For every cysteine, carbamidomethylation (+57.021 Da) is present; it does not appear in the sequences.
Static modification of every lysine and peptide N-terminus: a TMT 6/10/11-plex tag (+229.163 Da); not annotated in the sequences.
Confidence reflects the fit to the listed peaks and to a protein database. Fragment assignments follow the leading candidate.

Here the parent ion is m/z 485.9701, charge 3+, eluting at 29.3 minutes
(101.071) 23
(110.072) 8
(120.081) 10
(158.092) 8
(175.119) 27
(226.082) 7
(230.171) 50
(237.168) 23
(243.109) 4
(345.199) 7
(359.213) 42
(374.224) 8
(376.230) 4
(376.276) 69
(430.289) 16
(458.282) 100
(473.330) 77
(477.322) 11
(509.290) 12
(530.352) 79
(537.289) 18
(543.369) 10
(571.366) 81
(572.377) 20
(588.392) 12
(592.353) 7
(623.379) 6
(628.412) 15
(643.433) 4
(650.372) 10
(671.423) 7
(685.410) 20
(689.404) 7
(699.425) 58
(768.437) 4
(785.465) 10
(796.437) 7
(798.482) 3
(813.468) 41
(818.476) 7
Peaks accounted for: 376.276: y1; 473.330: y2; 237.168: y2 2+; 530.352: y3; 643.433: y4; 359.213: b1; 458.282: b2; 571.366: b3; 699.425: b4; 813.468: b5; 796.437: b5-NH3; 430.289: a2; 543.369: a3; 243.109: int. QN; 101.071: imm Q; 230.171: tag ion
Likeliest peptide: EVLQNLGPK
Reliability: 0.99
Modified residues: only the fixed ones
Theoretical neutral mass: 1454.8863 Da
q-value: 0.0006
From protein: Isoform LCRMP-4 of Dihydropyrimidinase-related protein 3 (DPYSL3, Q14195-2)
Protein's organism: Homo sapiens
Order taken from the database: none
Another precursor seems to contribute: SGYLLPDTK (3+, m/z 484.62): 374.224: b2; 477.322: y2; 537.289: b3; 592.353: y3; 650.372: b4; 689.404: y4

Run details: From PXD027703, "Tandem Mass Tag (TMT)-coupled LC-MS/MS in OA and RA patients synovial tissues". Species: Homo sapiens. Recorded for this sample: run type: fraction series; material: synovial tissue; mixed groups: rheumatoid arthritis pools and osteoarthritis pools; extract: high pH reversed-phase peptide fraction. Protease: trypsin. Measured on Q Exactive (HCD).